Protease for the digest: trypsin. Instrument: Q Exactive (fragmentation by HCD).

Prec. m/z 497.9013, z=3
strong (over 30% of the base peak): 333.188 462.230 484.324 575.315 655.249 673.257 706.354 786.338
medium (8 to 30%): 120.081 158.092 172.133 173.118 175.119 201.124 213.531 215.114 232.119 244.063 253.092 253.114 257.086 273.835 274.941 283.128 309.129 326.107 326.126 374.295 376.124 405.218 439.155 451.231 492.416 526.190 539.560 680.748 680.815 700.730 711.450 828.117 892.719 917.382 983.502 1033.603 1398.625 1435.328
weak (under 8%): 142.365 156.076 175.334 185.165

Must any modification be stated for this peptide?
Nope.

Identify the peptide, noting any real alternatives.
DHGESFLMLETGR - firm, 99%

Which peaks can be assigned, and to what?
imm F 120.081 | y1-NH3 158.092 | y1 175.119 | y2-NH3 215.114 | b2 253.092 | y3 333.188 | b4 439.155 | y4 462.230 | b5 526.190 | y5 575.315 | b6-H2O 655.249 | b6 673.257 | y6 706.354 | b7 786.338 | b8 917.382

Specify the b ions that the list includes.
b2, b4, b5, b6, b7 and b8.

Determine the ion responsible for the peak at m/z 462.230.
The ion y4 accounts for m/z 462.230: the last 4 residues (ETGR), charge 1+.